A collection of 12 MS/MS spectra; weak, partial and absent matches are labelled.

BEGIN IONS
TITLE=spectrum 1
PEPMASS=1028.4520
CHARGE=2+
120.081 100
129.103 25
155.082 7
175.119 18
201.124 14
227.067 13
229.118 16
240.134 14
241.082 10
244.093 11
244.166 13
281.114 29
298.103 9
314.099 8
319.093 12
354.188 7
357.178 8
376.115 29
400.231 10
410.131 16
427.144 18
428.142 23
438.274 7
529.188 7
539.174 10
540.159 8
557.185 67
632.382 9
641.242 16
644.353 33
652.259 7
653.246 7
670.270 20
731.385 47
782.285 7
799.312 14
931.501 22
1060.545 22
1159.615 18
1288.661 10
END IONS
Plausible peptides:
1) [+42.0106]-S[+79.9663]DSNELEVESISPFGPAR 85%
2) [+42.0106]-SDS[+79.9663]NELEVESISPFGPAR 15%
The site of the modification is ambiguous.
Mods: acetylation on the N-terminus and phosphorylation on S1
Formula: C84H131N22O36P
Share of listed intensity explained: 65%
Residues whose order the peaks leave open: S1-L6, S10-I11, P13-F14, G15-A17
Peak annotations under the best match: 175.119: y1, 400.231: y4, 644.353: y6, 731.385: y7, 931.501: y9, 1060.545: y10, 1159.615: y11, 1288.661: y12, 227.067: b2-H3PO4, 314.099: b3-H3PO4, 428.142: b4-H3PO4, 557.185: b5-H3PO4, 670.270: b6-H3PO4, 799.312: b7-H3PO4, 155.082: int GP, 201.124: int SI, 229.118: int EV, 244.093: int NE, 357.178: int NEL, 120.081: imm(F)

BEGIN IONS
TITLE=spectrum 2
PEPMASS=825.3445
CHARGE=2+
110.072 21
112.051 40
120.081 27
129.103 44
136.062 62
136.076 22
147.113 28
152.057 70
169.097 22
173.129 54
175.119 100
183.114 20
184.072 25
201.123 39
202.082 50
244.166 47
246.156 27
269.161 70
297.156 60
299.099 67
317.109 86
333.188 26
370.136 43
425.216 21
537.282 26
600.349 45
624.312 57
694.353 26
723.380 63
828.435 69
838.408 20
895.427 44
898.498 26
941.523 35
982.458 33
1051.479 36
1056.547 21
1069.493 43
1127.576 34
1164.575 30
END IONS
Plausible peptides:
1) SNDALS[+79.9663]SGDVSGFSAR 90%
2) S[+79.9663]NDALSSGDVSGFSAR 5%
The site of the modification is ambiguous.
Mods: phosphorylation on S6
Formula: C63H101N20O30P
Share of listed intensity explained: 45%
Residues whose order the peaks leave open: S1-N2, A4-S6, G12-F13
Peak annotations under the best match: 175.119: y1, 246.156: y2, 333.188: y3, 537.282: y5, 624.312: y6, 723.380: y7, 838.408: y8, 895.427: y9, 982.458: y10, 202.082: b2, 317.109: b3, 1051.479: y11-H3PO4, 1164.575: y12-H3PO4, 184.072: b2-H2O, 299.099: b3-H2O, 370.136: b4-H2O, 120.081: imm(F)

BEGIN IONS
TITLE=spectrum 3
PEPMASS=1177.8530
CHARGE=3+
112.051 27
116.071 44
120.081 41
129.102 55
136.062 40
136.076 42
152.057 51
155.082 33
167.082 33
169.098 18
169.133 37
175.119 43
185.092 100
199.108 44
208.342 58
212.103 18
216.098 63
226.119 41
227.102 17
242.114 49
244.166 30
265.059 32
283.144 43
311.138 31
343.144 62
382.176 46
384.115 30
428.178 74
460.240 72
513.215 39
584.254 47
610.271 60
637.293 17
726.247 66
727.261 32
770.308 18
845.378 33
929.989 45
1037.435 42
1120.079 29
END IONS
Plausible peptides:
1) YFATTAAAQATGPLM[+15.9949]GAATEAGNPVPSGGEPMNTS[+79.9663]P 60%
Peak annotations: 116.071: y1, 384.115: y3, 726.247: y6, 311.138: b2, 382.176: b3, 185.092: y2-H3PO4, 265.059: y2-H2O, 637.293: b6-H2O, 283.144: a2, 242.114: int PSG, 343.144: int PMN, 428.178: int PSGGE, 120.081: imm(F), 136.076: imm(Y)

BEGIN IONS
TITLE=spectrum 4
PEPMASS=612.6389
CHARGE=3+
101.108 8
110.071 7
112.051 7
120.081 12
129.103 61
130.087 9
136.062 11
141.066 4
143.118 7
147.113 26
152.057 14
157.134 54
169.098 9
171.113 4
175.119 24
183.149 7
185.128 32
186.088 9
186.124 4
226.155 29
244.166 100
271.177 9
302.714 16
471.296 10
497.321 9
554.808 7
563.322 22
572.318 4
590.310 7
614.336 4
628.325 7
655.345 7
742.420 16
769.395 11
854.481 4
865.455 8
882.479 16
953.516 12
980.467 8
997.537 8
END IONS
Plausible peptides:
1) ALAGGLGSGTAS[+79.9663]AGSTPRPK 80%
2) ALAGGLGSGTASAGST[+79.9663]PRPK 5%
The site of the modification is ambiguous.
Peak annotations under the best match: 147.113: y1, 244.166: y2, 497.321: y4, 742.420: y7, 980.467: y9, 185.128: b2, 129.103: y1-H2O, 130.087: y1-NH3, 226.155: y2-H2O, 882.479: y9-H3PO4, 953.516: y10-H3PO4, 628.325: y14-H3PO4++, 157.134: a2, 143.118: int GL-CO, 171.113: int GL, 186.088: int AGG, 101.108: imm(K)

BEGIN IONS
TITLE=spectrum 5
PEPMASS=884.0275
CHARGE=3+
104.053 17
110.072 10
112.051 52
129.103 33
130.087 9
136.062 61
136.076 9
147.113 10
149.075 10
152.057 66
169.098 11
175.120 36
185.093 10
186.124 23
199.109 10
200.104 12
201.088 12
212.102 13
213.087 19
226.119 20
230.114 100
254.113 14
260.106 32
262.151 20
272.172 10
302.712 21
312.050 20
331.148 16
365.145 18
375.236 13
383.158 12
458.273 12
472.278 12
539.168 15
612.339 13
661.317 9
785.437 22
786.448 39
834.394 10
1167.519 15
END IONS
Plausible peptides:
1) [+42.0106]-SSTTATTTTTTTHNNMT[+79.9663]DEELDR 25%
2) [+42.0106]-S[+79.9663]STTATTTTTTTHNNMTDEELDR 5%
3) PDSTDPHRGFAYVEY[+79.9663]EDEEDAK 5%
Peak annotations under the best match: 175.120: y1, 661.317: y5, 104.053: imm(M), 110.072: imm(H)

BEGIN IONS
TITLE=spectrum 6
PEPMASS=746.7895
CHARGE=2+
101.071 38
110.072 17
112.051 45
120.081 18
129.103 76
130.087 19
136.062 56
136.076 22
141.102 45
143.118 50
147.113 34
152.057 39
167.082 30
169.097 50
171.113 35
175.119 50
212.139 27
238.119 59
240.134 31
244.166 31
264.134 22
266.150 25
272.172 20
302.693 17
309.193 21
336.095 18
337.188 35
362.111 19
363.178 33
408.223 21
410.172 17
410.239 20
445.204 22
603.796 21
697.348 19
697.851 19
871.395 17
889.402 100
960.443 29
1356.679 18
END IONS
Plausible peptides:
1) APS[+79.9663]VAPT[+79.9663]NMTGMR 65%
2) APS[+79.9663]VAPTNMT[+79.9663]GMR 30%
The site of the modification is ambiguous.
Peak annotations under the best match: 175.119: y1, 363.178: y3, 169.097: b2, 336.095: b3, 889.402: y8-H3PO4, 445.204: y8-H3PO4++, 960.443: y9-H3PO4, 238.119: b3-H3PO4, 337.188: b4-H3PO4, 408.223: b5-H3PO4, 141.102: a2

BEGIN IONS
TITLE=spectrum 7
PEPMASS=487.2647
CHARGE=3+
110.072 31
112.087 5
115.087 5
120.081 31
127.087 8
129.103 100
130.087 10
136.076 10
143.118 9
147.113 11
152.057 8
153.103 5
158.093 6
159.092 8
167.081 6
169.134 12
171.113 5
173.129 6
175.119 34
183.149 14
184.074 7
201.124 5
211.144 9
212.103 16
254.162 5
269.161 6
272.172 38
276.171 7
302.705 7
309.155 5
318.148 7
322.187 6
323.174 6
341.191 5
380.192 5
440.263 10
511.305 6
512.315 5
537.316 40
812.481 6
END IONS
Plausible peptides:
1) KPNPIFKPVS[+79.9663]PR 99%
Mods: phosphorylation on S10
Formula: C65H107N18O18P
Share of listed intensity explained: 41%
Residues whose order the peaks leave open: K1-K7, P8-V9
Peak annotations: 175.119: y1, 272.172: y2, 318.148: y5++, 511.305: b9++, 158.093: y1-NH3, 254.162: y2-H2O, 341.191: y3-H3PO4, 440.263: y4-H3PO4, 537.316: y5-H3PO4, 269.161: y5-H3PO4++, 812.481: y7-H3PO4, 322.187: b3-H2O, 323.174: b3-NH3, 309.155: int PNP, 112.087: imm(R-NH3), 120.081: imm(F)

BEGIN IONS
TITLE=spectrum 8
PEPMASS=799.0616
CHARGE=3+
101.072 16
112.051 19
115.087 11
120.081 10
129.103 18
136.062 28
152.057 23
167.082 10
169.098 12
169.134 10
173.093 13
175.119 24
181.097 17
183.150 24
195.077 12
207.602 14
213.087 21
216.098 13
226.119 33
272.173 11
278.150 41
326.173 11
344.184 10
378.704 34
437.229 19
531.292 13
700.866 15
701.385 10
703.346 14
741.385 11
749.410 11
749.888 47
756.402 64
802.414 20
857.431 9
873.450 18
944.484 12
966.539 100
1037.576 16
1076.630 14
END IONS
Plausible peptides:
1) T[+79.9663]PPPEAGAVAATSQAPIPQGTTPR 99%
Mods: phosphorylation on T1
Formula: C100H164N29O37P
Share of listed intensity explained: 57%
Residues whose order the peaks leave open: T1-Q14, P16-I17, P18-Q19, G20-T22
Peak annotations: 175.119: y1, 272.173: y2, 531.292: y5, 756.402: y7, 378.704: y7++, 966.539: y9, 1037.576: y10, 181.097: b2-H3PO4, 278.150: b3-H3PO4, 703.346: b8-H3PO4, 802.414: b9-H3PO4, 873.450: b10-H3PO4, 944.484: b11-H3PO4, 169.098: int AP, 173.093: int AT, 216.098: int SQ, 226.119: int PQ, 101.072: imm(Q)

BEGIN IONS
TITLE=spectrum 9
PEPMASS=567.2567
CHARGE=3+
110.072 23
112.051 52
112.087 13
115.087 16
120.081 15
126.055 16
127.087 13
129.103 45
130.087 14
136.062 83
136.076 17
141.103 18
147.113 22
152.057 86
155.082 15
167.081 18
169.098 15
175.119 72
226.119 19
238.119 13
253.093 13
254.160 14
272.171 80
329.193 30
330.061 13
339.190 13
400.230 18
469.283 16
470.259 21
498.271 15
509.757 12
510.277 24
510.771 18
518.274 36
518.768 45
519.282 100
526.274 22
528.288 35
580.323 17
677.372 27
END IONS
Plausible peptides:
1) AGRTS[+79.9663]ALSTPGPAT[+79.9663]PR 30%
2) AGRTSALS[+79.9663]TPGPAT[+79.9663]PR 25%
3) AGRTSALST[+79.9663]PGPAT[+79.9663]PR 20%
4) AGRT[+79.9663]SALSTPGPAT[+79.9663]PR 10%
The site of the modification is ambiguous.
Peak annotations under the best match: 175.119: y1, 272.171: y2, 254.160: y2-H2O, 580.323: y6-H3PO4, 677.372: y7-H3PO4, 339.190: y7-H3PO4++, 526.274: b6-H3PO4, 112.087: imm(R-NH3)

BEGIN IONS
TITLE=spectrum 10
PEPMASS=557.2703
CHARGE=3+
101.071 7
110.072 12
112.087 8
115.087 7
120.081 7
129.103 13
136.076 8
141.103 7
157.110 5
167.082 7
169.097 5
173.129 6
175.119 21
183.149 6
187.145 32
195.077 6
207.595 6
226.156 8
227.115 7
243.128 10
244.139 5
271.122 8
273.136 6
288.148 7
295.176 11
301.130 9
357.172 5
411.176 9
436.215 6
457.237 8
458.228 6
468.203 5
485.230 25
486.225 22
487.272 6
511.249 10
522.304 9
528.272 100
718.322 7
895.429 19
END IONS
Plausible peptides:
1) TLPAS[+79.9663]PKPGASFSSSR 50%
2) T[+79.9663]LPASPKPGASFSSSR 10%
The site of the modification is ambiguous.
Peak annotations under the best match: 175.119: y1, 436.215: y4, 895.429: y9, 157.110: y1-H2O, 244.139: y2-H2O, 187.145: a2, 112.087: imm(R-NH3), 120.081: imm(F)

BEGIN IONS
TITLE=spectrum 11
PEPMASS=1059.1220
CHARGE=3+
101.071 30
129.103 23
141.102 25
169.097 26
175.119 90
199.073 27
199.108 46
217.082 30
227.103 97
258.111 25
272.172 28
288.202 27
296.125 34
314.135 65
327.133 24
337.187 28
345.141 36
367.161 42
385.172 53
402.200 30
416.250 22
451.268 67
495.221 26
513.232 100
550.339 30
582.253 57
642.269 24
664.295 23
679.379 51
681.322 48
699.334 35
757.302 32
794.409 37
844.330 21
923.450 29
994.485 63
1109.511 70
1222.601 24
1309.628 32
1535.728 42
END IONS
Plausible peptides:
1) S[+79.9663]VSEQSVPESAQEDSPESLDAEDEVYIR 45%
2) SVS[+79.9663]EQSVPESAQEDSPESLDAEDEVYIR 25%
3) SVSEQSVPESAQEDS[+79.9663]PESLDAEDEVYIR 15%
4) SVSEQS[+79.9663]VPESAQEDSPESLDAEDEVYIR 10%
The site of the modification is ambiguous.
Peak annotations under the best match: 175.119: y1, 288.202: y2, 451.268: y3, 550.339: y4, 679.379: y5, 794.409: y6, 923.450: y7, 994.485: y8, 1109.511: y9, 1222.601: y10, 1309.628: y11, 1535.728: y13, 169.097: b2-H3PO4, 385.172: b4-H3PO4, 513.232: b5-H3PO4, 699.334: b7-H3PO4, 199.073: int SE-H2O, 199.108: int PE-CO, 217.082: int SE, 227.103: int PE, 258.111: int EQ, 296.125: int PES-H2O, 314.135: int PES, 327.133: int SEQ-H2O, 345.141: int SEQ, 101.071: imm(Q)

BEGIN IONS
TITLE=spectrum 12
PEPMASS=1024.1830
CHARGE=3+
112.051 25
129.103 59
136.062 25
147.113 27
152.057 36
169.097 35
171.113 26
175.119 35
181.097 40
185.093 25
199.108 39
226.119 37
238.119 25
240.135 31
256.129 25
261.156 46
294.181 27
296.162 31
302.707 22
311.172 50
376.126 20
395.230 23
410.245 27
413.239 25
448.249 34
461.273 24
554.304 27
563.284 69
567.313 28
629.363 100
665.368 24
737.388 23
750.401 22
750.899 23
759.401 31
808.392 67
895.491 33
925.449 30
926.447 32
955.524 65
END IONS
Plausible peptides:
1) STPTLTTAPAAAVTTAPPT[+79.9663]PSTPTQPASLNK 30%
2) STPTLTTAPAAAVTTAPPTPST[+79.9663]PTQPASLNK 20%
3) STPTLTTAPAAAVTTAPPTPS[+79.9663]TPTQPASLNK 10%
The site of the modification is ambiguous.
Peak annotations under the best match: 147.113: y1, 261.156: y2, 461.273: y4, 629.363: y6, 955.524: y9, 808.392: y15++, 129.103: y1-H2O, 759.401: y15-H3PO4++, 238.119: int PAS-H2O, 240.135: int APA, 256.129: int PAS, 311.172: int APAA, 376.126: int PPT[+79.9663], 413.239: int TPTL

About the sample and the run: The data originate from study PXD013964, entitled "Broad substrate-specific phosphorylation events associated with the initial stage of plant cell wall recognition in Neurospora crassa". Biological source: Neurospora crassa. The proteins had been digested by trypsin. Note that the instrument was Q Exactive.